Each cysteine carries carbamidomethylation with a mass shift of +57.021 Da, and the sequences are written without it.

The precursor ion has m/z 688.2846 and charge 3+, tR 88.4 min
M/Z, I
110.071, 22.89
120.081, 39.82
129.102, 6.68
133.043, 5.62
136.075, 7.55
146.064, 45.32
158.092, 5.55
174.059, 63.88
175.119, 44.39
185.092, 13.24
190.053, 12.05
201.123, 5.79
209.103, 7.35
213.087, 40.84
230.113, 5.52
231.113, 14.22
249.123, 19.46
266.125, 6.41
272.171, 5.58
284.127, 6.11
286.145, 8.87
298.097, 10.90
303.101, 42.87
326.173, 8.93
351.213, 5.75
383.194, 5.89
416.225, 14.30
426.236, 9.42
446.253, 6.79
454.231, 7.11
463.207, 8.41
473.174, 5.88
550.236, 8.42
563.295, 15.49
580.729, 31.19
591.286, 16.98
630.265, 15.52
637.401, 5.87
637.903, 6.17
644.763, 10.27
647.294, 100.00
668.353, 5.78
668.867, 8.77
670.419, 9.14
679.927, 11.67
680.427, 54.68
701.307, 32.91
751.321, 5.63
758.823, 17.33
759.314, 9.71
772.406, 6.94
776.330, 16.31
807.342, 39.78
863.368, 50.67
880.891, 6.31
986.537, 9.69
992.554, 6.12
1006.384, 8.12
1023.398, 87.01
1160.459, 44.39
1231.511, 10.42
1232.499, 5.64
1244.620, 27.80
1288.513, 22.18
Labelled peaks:
647.294  y5
1023.398  y8
174.059  b1
863.368  y7
146.064  a1
175.119  y1
1160.459  y9
303.101  b2
213.087  internal-PD
120.081  imm. F
807.342  y14(2+)
701.307  y12(2+)
580.729  y9(2+)
110.071  imm. H
1288.513  y11
758.823  y13(2+)
591.286  internal-PDLGAH
776.330  y6
630.265  y5-NH3
185.092  internal-PS
298.097  internal-HC
1231.511  y10
644.763  y11(2+)
759.314  y6-NH3
326.173  internal-PDL
550.236  y4
463.207  y3
1006.384  y8-NH3
209.103  internal-AH
454.231  internal-PDLGA
266.125  internal-GAH
880.891  y15(2+)
383.194  internal-PDLG
133.043  imm. C(cam)
158.092  y1-NH3
Leading candidate: [+42.0106]-MEFPDLGAHCSEPSCQR, high, 99%
Precursor mass error: -1.1 ppm | Matched intensity: 74% | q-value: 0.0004 | From protein: AN1-type zinc finger protein 2B (Zfand2b, Q91X58) | Residues: 1-17 | Species: Mus musculus | Order not shown by the fragments: C15-Q16

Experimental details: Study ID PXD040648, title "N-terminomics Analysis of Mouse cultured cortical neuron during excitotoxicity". The biological material was derived from Mus musculus. The sample: strain: C57BL/6; material: primary cortical neurons (embryonic, 7 days in vitro); medium: neurobasal medium with B27; extract: N-terminal peptide enrichment (TAILS); fraction: fraction 1. The protease used was trypsin. Which instrument and fragmentation? LTQ Orbitrap and HCD.